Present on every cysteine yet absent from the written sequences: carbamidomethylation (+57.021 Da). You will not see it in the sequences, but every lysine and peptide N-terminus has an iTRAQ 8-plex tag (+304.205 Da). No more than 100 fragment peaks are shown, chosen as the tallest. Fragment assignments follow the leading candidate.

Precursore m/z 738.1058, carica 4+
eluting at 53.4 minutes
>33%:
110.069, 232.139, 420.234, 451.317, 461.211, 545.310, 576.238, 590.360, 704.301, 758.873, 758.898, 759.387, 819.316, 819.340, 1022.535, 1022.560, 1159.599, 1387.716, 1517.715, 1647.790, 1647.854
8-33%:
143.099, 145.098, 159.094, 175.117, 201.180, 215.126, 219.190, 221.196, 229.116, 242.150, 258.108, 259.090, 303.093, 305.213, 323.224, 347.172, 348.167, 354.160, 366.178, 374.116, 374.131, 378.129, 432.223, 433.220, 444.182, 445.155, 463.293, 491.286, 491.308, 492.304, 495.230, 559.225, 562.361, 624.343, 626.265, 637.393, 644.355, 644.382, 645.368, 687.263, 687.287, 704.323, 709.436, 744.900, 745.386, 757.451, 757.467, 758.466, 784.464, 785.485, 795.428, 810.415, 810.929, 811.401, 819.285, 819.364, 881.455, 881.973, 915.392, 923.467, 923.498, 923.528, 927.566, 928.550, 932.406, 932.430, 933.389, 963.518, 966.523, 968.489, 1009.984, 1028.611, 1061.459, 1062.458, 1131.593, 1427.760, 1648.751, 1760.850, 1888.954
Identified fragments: 175.117 y_1; 232.139 y_2; 347.172 y_3; 461.211 y_4; 576.238 y_5; 704.301 y_6; 819.316 y_7; 932.406 y_8; 1061.459 y_9; 420.234 b_1; 923.467 b_6; 1022.535 b_7; 1159.599 b_8; 1387.716 b_10; 758.873 b_11++; 1647.790 b_12; 1760.850 b_13; 1888.954 b_14; 444.182 y_4-NH3; 687.263 y_6-NH3; 915.392 y_8-NH3; 348.167 int EVH-H2O; 366.178 int EVH; 110.069 Imm-H; 305.213 cleaved tag
Peptide call: DFGLGEVHLDEMIQEIDQDNDGR [0.99]
Mods: only the fixed ones
Calculated monoisotopic mass: 2948.3765 Da
Intensity explained: 38%
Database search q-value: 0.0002
Residues the ladder does not order: F2-E6, L9-D10

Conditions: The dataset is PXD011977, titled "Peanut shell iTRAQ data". Sample from Arachis hypogaea. Sample conditions: run type: fraction series; material: shell; extract: high-pH reversed-phase peptide fraction; itraq channels: mixed treatment conditions. Peptides were generated by digestion with trypsin. Instrument used: TripleTOF 5600.